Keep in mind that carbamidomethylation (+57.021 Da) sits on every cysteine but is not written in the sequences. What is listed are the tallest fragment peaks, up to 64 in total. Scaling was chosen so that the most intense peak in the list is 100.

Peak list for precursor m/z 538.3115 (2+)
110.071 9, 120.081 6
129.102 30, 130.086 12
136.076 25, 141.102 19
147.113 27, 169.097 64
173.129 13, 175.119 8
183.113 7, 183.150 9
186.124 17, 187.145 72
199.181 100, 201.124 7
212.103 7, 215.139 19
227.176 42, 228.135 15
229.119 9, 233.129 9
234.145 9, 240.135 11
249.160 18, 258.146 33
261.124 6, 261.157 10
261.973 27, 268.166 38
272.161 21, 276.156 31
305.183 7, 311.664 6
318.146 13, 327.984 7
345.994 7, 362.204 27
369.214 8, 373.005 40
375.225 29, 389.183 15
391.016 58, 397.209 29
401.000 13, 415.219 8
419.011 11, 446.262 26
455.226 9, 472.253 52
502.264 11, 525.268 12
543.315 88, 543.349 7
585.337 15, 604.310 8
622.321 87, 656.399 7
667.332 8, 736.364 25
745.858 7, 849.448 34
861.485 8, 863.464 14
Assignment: LILNPYGASK (prob. 99%)
Modified residues: none; Formula: C50H82N12O14; Theoretical neutral mass: 1074.6073 Da; Precursor error: +1.0 ppm; Matched intensity: 34%; Bonds covered: 8 of 9; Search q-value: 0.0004; Order not fixed by the main ion series: none
Peak assignments:
129.10  y1-H2O
130.09  y1-NH3
136.08  imm(Y)
147.11  y1
199.18  a2
227.18  b2
234.15  y2
305.18  y3
311.66  y6++
318.15  int PYG
362.20  y4
389.18  int PYGA
525.27  y5
604.31  y6-H2O
622.32  y6
736.36  y7
849.45  y8

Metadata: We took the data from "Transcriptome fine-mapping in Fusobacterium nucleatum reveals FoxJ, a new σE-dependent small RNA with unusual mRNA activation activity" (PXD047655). The specimen is from Fusobacterium nucleatum subsp. nucleatum ATCC 23726. Digest: trypsin. For these measurements the instrument was Orbitrap Fusion and fragmentation was done by HCD.